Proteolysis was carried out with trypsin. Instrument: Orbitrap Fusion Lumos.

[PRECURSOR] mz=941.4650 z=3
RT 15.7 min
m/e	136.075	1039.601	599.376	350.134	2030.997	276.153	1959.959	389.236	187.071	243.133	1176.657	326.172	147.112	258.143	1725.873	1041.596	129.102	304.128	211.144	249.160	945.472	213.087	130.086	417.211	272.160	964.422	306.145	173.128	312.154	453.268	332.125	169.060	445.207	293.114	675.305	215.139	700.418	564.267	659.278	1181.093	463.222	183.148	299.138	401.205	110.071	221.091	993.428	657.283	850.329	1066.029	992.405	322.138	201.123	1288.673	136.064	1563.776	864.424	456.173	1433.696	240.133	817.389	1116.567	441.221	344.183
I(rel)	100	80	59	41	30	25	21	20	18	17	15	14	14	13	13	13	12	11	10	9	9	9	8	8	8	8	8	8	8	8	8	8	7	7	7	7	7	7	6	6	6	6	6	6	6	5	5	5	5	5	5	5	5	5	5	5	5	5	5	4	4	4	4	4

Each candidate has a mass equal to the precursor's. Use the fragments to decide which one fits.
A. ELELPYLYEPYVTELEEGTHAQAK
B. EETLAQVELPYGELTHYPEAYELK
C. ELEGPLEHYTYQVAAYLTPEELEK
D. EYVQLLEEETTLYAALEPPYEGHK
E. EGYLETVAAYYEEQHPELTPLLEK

Select E (EGYLETVAAYYEEQHPELTPLLEK).

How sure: 0.99
Ion assignments: 147.112 y_1, 276.153 y_2, 389.236 y_3, 599.376 y_5, 700.418 y_6, 1039.601 y_9, 1176.657 y_10, 1725.873 y_14, 1959.959 y_16, 2030.997 y_17, 187.071 b_2, 350.134 b_3, 463.222 b_4, 129.102 y_1-H2O, 130.086 y_1-NH3, 258.143 y_2-H2O, 169.060 b_2-H2O, 332.125 b_3-H2O, 445.207 b_4-H2O, 675.305 b_6-H2O, 322.138 a_3, 173.128 internal TV-CO, 183.148 internal PL-CO, 201.123 internal TV, 211.144 internal PL, 215.139 internal LT, 221.091 internal GY, 243.133 internal LE, 272.160 internal TVA, 293.114 internal YE, 306.145 internal AAY, 326.172 internal LET-H2O, 344.183 internal LET, 401.205 internal ETVA, 453.268 internal PLLE, 456.173 internal YYE, 110.071 imm H, 136.075 imm Y